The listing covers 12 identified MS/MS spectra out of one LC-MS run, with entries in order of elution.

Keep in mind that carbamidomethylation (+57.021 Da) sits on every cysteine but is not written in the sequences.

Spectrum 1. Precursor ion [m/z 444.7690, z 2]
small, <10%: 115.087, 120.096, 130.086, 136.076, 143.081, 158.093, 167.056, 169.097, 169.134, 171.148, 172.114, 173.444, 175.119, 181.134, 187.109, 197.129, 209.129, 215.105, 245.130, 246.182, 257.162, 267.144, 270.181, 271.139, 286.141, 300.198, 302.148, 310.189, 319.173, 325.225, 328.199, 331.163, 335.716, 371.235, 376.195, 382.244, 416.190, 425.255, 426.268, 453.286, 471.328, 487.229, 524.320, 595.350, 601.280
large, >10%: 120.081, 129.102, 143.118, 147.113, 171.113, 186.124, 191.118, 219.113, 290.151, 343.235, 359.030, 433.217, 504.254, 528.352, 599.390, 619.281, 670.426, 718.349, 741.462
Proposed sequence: FAAAGKPVK [0.99]
Error: +0.6 ppm
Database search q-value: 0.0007
Neutral mass: 887.523 Da
Residues the ladder does not order: none
Explained peaks:
m/z 147.113: y1
m/z 246.182: y2
m/z 343.235: y3
m/z 471.328: y4
m/z 528.352: y5
m/z 599.390: y6
m/z 300.198: y6 2+
m/z 670.426: y7
m/z 335.716: y7 2+
m/z 741.462: y8
m/z 371.235: y8 2+
m/z 219.113: b2
m/z 290.151: b3
m/z 129.102: y1-H2O
m/z 130.086: y1-NH3
m/z 325.225: y3-H2O
m/z 191.118: a2
m/z 115.087: internal AA-CO
m/z 143.081: internal AA
m/z 169.134: internal PV-CO
m/z 186.124: internal GK
m/z 197.129: internal PV
m/z 257.162: internal AGK
m/z 271.139: internal AAAG
m/z 328.199: internal AAGK
m/z 382.244: internal GKPV
m/z 120.081: F immonium

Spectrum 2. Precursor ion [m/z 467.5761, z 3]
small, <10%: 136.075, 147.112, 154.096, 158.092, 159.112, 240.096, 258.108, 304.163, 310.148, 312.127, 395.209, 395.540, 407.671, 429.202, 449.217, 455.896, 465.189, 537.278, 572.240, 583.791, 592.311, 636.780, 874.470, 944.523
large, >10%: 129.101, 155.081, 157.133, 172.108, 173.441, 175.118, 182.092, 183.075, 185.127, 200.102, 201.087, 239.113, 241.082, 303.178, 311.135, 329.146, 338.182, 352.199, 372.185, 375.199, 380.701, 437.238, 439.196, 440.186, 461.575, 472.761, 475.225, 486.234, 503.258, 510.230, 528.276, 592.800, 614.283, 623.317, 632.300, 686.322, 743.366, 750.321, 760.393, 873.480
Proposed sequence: QAQEAIKEQAER [0.99]
Error: +0.7 ppm
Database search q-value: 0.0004
Neutral mass: 1399.706 Da
Residues the ladder does not order: Q1-A2
Explained peaks:
m/z 175.118: y1
m/z 304.163: y2
m/z 375.199: y3
m/z 503.258: y4
m/z 632.300: y5
m/z 760.393: y6
m/z 380.701: y6 2+
m/z 873.480: y7
m/z 437.238: y7 2+
m/z 944.523: y8
m/z 472.761: y8 2+
m/z 537.278: y9 2+
m/z 200.102: b2
m/z 158.092: y1-NH3
m/z 486.234: y4-NH3
m/z 614.283: y5-H2O
m/z 743.366: y6-NH3
m/z 372.185: y6-NH3 2+
m/z 528.276: y9-H2O 2+
m/z 592.311: y10-H2O 2+
m/z 592.800: y10-NH3 2+
m/z 182.092: b2-H2O
m/z 183.075: b2-NH3
m/z 310.148: b3-H2O
m/z 311.135: b3-NH3
m/z 439.196: b4-H2O
m/z 510.230: b5-H2O
m/z 623.317: b6-H2O
m/z 172.108: a2
m/z 461.575: prec-H2O 3+
m/z 157.133: internal AI-CO
m/z 185.127: internal AI
m/z 201.087: internal EA
m/z 240.096: internal QE-H2O
m/z 258.108: internal QE
m/z 329.146: internal AQE

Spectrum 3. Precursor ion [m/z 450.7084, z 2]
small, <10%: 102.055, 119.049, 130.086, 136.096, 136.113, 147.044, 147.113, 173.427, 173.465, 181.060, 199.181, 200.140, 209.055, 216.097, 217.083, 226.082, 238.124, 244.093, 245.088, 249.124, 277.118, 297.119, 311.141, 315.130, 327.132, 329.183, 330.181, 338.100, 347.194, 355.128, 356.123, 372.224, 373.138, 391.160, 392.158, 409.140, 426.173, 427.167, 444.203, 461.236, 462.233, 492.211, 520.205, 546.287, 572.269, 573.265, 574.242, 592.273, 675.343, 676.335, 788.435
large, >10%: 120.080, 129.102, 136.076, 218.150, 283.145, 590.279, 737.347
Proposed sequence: YFENEAK [0.99]
Error: -0.3 ppm
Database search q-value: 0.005
Neutral mass: 899.402 Da
Residues the ladder does not order: none
Explained peaks:
m/z 147.113: y1
m/z 218.150: y2
m/z 347.194: y3
m/z 461.236: y4
m/z 590.279: y5
m/z 737.347: y6
m/z 311.141: b2
m/z 129.102: y1-H2O
m/z 130.086: y1-NH3
m/z 200.140: y2-H2O
m/z 329.183: y3-H2O
m/z 572.269: y5-H2O
m/z 283.145: a2
m/z 216.097: internal EN-CO
m/z 226.082: internal EN-H2O
m/z 244.093: internal EN
m/z 249.124: internal FE-CO
m/z 277.118: internal FE
m/z 297.119: internal NEA-H2O
m/z 315.130: internal NEA
m/z 355.128: internal ENE-H2O
m/z 373.138: internal ENE
m/z 391.160: internal FEN
m/z 520.205: internal FENE
m/z 102.055: E immonium
m/z 120.080: F immonium
m/z 136.076: Y immonium

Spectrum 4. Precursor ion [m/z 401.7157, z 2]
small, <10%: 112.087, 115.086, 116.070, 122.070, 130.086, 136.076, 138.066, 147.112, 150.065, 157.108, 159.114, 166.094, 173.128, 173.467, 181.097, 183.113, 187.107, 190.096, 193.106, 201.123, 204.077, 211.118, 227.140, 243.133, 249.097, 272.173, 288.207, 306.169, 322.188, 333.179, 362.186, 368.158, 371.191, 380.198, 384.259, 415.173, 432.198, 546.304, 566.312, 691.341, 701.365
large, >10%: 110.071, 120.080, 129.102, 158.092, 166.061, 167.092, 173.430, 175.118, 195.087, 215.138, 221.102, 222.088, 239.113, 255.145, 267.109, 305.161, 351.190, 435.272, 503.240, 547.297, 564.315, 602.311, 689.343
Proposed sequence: ISVACPR [0.99]
Error: +0.2 ppm
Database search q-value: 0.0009
Neutral mass: 801.417 Da
Residues the ladder does not order: none
Explained peaks:
m/z 175.118: y1
m/z 272.173: y2
m/z 432.198: y3
m/z 503.240: y4
m/z 602.311: y5
m/z 689.343: y6
m/z 201.123: b2
m/z 157.108: y1-H2O
m/z 158.092: y1-NH3
m/z 255.145: y2-NH3
m/z 415.173: y3-NH3
m/z 183.113: b2-H2O
m/z 173.128: a2
m/z 112.087: R-NH3 immonium

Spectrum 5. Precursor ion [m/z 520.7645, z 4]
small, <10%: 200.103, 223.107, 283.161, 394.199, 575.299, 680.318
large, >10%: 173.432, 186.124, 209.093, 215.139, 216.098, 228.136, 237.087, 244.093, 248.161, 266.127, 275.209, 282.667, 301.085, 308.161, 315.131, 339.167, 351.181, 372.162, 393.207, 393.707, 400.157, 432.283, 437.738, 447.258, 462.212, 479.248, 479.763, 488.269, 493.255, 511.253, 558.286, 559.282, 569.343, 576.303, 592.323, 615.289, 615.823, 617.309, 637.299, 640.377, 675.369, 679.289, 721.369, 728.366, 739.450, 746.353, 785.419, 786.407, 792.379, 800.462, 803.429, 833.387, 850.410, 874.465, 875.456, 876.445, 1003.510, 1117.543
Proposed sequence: NVHQLEELNEAQVEGDKK [0.99]
Error: +2.7 ppm
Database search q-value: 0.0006
Neutral mass: 2079.029 Da
Residues the ladder does not order: N1-H3, Q4-L5, G15-D16
Explained peaks:
m/z 275.209: y2
m/z 447.258: y4
m/z 576.303: y5
m/z 675.369: y6
m/z 803.429: y7
m/z 874.465: y8
m/z 437.738: y8 2+
m/z 1003.510: y9
m/z 1117.543: y10
m/z 559.282: y10 2+
m/z 615.823: y11 2+
m/z 351.181: b3
m/z 592.323: b5
m/z 721.369: b6
m/z 850.410: b7
m/z 558.286: y5-H2O
m/z 785.419: y7-H2O
m/z 786.407: y7-NH3
m/z 393.707: y7-NH3 2+
m/z 493.255: y9-H2O 2+
m/z 462.212: b4-NH3
m/z 575.299: b5-NH3
m/z 833.387: b7-NH3
m/z 186.124: a2
m/z 200.103: internal AQ
m/z 216.098: internal NE-CO
m/z 228.136: internal LN
m/z 244.093: internal NE
m/z 266.127: internal HQ
m/z 315.131: internal NEA

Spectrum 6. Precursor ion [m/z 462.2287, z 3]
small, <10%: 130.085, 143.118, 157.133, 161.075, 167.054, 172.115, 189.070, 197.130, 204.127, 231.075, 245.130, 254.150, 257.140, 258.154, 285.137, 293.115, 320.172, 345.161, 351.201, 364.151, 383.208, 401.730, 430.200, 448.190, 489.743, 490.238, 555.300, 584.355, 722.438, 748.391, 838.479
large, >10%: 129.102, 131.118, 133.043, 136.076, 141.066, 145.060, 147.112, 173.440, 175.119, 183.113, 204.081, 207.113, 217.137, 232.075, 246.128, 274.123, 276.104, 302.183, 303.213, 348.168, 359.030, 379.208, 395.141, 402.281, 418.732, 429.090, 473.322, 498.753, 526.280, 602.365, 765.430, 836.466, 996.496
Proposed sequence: SGMLCAYEAVKR [0.99]
Error: +0.3 ppm
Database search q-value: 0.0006
Neutral mass: 1383.664 Da
Residues the ladder does not order: S1-G2
Explained peaks:
m/z 175.119: y1
m/z 303.213: y2
m/z 402.281: y3
m/z 473.322: y4
m/z 602.365: y5
m/z 765.430: y6
m/z 836.466: y7
m/z 418.732: y7 2+
m/z 996.496: y8
m/z 498.753: y8 2+
m/z 555.300: y9 2+
m/z 145.060: b2
m/z 276.104: b3
m/z 584.355: y5-H2O
m/z 748.391: y6-NH3
m/z 489.743: y8-H2O 2+
m/z 490.238: y8-NH3 2+
m/z 161.075: internal GM-CO
m/z 189.070: internal GM
m/z 204.081: internal CA-CO
m/z 232.075: internal CA
m/z 246.128: internal LC-CO
m/z 274.123: internal LC
m/z 293.115: internal YE
m/z 345.161: internal LCA
m/z 364.151: internal AYE
m/z 395.141: internal CAY
m/z 133.043: C(cam) immonium
m/z 136.076: Y immonium

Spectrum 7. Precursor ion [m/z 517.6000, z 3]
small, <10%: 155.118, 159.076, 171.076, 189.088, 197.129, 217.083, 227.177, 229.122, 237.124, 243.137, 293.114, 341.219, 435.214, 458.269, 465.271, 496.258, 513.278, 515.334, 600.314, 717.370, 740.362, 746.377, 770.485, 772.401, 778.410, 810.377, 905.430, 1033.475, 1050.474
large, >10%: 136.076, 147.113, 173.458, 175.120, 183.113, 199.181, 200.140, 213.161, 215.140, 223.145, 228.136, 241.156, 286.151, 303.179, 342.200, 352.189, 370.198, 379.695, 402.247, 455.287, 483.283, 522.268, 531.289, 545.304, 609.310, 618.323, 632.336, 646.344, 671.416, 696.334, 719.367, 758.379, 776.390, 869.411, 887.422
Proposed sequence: NIIIDATNSSSM[Oxidation]LR [0.90]
Error: +0.7 ppm
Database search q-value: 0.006
Neutral mass: 1549.778 Da
Residues the ladder does not order: N1-I2, I4-T7, S11-L13
Explained peaks:
m/z 175.120: y1
m/z 522.268: y4
m/z 609.310: y5
m/z 696.334: y6
m/z 810.377: y7
m/z 228.136: b2
m/z 341.219: b3
m/z 545.304: y5-CH4SO
m/z 632.336: y6-CH4SO
m/z 746.377: y7-CH4SO
m/z 200.140: a2

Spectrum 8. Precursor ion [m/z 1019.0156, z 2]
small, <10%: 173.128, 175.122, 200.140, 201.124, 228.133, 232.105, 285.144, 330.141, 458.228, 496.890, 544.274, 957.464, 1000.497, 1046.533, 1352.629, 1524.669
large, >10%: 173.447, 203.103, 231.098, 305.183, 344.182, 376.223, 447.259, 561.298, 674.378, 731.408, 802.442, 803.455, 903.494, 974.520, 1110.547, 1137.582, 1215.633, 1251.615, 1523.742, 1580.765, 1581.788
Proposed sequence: TELLGGNTNYATAGLNAAGTK [0.99]
Error: -0.4 ppm
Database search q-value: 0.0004
Neutral mass: 2036.017 Da
Residues the ladder does not order: T1-E2, G6-T8, G19-K21
Explained peaks:
m/z 305.183: y3
m/z 376.223: y4
m/z 447.259: y5
m/z 561.298: y6
m/z 674.378: y7
m/z 731.408: y8
m/z 802.442: y9
m/z 903.494: y10
m/z 974.520: y11
m/z 1137.582: y12
m/z 1251.615: y13
m/z 1523.742: y16
m/z 1580.765: y17
m/z 231.098: b2
m/z 344.182: b3
m/z 544.274: y6-NH3
m/z 203.103: a2
m/z 200.140: internal LN-CO
m/z 228.133: internal LN
m/z 330.141: internal NTN

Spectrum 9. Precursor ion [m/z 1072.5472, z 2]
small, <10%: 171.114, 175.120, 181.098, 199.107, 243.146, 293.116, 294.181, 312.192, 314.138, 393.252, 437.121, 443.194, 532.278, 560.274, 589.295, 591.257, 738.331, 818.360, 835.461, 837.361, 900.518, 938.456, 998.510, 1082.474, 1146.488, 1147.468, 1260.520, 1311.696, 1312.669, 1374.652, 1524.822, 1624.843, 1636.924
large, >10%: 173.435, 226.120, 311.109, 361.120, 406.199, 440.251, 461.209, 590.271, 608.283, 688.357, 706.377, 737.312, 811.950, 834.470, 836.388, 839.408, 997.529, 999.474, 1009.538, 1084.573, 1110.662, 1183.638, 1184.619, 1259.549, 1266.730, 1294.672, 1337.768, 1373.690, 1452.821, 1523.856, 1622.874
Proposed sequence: ACEM[Oxidation]LADAGVPLGNQTVLLR [0.90]
Error: +1.5 ppm
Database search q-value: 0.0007
Neutral mass: 2143.080 Da
Residues the ladder does not order: A1-E3, G9-V10, P11-L12, G13-L19
Explained peaks:
m/z 175.120: y1
m/z 900.518: y8
m/z 1110.662: y10
m/z 1266.730: y12
m/z 1337.768: y13
m/z 1452.821: y14
m/z 1523.856: y15
m/z 1636.924: y16
m/z 361.120: b3
m/z 461.209: internal EM[Oxidation]LA

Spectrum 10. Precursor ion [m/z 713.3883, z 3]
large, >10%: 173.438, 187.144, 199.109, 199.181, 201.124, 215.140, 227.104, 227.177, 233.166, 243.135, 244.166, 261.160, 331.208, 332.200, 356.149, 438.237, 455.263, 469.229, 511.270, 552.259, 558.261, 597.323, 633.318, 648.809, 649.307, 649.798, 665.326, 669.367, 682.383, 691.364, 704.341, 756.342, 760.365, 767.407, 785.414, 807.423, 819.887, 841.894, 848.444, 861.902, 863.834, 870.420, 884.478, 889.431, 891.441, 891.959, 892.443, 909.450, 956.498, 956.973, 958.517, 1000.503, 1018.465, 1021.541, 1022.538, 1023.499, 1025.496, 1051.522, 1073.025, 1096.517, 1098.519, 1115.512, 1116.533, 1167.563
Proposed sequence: ILESYGLDILHVSSGVPNPK [0.90]
Error: +0.5 ppm
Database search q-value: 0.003
Neutral mass: 2137.143 Da
Residues the ladder does not order: Y5-D8, S13-V16, P17-N18, P19-K20
Explained peaks:
m/z 244.166: y2
m/z 455.263: y4
m/z 785.414: y8
m/z 884.478: y9
m/z 1021.541: y10
m/z 511.270: y10 2+
m/z 848.444: y16 2+
m/z 891.959: y17 2+
m/z 956.498: y18 2+
m/z 227.177: b2
m/z 891.441: b8
m/z 438.237: y4-NH3
m/z 767.407: y8-H2O
m/z 199.181: a2
m/z 1022.538: y10 M+1

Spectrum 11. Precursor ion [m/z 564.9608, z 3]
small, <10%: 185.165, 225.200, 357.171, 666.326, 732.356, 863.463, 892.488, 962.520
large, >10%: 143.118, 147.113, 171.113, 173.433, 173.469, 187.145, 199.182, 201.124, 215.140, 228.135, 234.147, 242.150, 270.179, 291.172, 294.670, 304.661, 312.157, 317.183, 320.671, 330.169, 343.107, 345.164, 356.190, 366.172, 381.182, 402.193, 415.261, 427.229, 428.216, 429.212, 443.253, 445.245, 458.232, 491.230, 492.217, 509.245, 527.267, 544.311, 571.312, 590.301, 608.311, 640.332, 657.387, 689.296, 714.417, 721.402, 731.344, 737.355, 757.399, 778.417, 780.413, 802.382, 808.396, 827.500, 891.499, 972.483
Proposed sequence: ITDLQCALGIVQM[Oxidation]SK [0.99]
Error: +1.1 ppm
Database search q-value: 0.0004
Neutral mass: 1691.861 Da
Residues the ladder does not order: none
Explained peaks:
m/z 147.113: y1
m/z 234.147: y2
m/z 381.182: y3
m/z 509.245: y4
m/z 608.311: y5
m/z 304.661: y5 2+
m/z 721.402: y6
m/z 778.417: y7
m/z 891.499: y8
m/z 527.267: y14 3+
m/z 215.140: b2
m/z 330.169: b3
m/z 443.253: b4
m/z 571.312: b5
m/z 731.344: b6
m/z 802.382: b7
m/z 972.483: b9
m/z 317.183: y3-CH4SO
m/z 445.245: y4-CH4SO
m/z 491.230: y4-H2O
m/z 492.217: y4-NH3
m/z 544.311: y5-CH4SO
m/z 590.301: y5-H2O
m/z 714.417: y7-CH4SO
m/z 827.500: y8-CH4SO
m/z 312.157: b3-H2O
m/z 187.145: a2
m/z 143.118: internal LG-CO
m/z 171.113: internal LG
m/z 228.135: internal VQ
m/z 242.150: internal LQ
m/z 345.164: internal CAL

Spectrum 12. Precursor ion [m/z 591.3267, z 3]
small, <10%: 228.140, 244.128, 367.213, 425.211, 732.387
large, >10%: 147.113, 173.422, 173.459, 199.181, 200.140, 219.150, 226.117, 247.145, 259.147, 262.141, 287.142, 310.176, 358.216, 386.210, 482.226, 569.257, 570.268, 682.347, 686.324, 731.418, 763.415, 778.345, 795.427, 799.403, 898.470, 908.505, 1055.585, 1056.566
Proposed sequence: FVNLDKFLLLSGYDK [0.99]
Error: +1.5 ppm
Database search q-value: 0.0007
Neutral mass: 1770.958 Da
Residues the ladder does not order: F1-V2, N3-K6
Explained peaks:
m/z 147.113: y1
m/z 262.141: y2
m/z 425.211: y3
m/z 482.226: y4
m/z 569.257: y5
m/z 682.347: y6
m/z 795.427: y7
m/z 908.505: y8
m/z 1055.585: y9
m/z 763.415: y13 2+
m/z 247.145: b2
m/z 244.128: y2-H2O
m/z 219.150: a2

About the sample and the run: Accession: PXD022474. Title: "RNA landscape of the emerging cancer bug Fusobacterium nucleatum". Taxonomy: Fusobacterium nucleatum subsp. nucleatum ATCC 23726. The study maps the RNA landscape of Fusobacterium nucleatum and tests the regulatory sRNA FoxI by proteomics. Total protein or outer membrane fractions were analysed from bacteria carrying an empty vector, a FoxI overexpression plasmid, or a plasmid expressing the mutant FoxI-3C, with a gel region of interest analysed. Conditions of this sample: strain: ATCC 23726. The peptides result from digestion with trypsin. Instrument: Orbitrap Fusion (fragmentation by HCD).